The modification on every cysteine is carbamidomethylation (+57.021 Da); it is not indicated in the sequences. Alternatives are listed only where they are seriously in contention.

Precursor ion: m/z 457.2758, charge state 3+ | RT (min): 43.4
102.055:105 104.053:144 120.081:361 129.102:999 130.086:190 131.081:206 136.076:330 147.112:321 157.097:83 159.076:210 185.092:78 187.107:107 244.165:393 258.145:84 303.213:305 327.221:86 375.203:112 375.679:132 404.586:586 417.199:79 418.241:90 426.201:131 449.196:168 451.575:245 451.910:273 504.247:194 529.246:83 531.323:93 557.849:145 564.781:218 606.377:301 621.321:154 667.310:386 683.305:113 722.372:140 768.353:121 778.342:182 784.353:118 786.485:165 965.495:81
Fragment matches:
m/z 303.213: y2 +KR
m/z 418.241: y3 +D
m/z 531.323: y4 +I
m/z 786.485: y7 +GVV
m/z 557.849: y10(2+) +SLK
m/z 606.377: y11(2+) +P
m/z 404.586: y11(3+)
m/z 159.076: b2 +AS
m/z 131.081: a2
Candidates:
* ASPSLKGVVIDKR, 0.99
PTMs: none; Mass error: -2.4 ppm; Explained intensity: 25%; Taxon: Bacteroides intestinalis; Residues whose order the peaks leave open: A1-S2, S4-K6, G7-V9, K12-R13
Probable co-eluting peptide: M(ox)TYEMPK [z=2] - y1 147.112, y2 244.165, y3 375.203, y4 504.247, y5 667.310, y6 768.353

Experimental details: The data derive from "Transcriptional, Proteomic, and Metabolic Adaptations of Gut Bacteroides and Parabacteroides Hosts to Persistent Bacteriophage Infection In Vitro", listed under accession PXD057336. Proteins were proteolysed with trypsin. These are HCD spectra acquired on Orbitrap Exploris 480.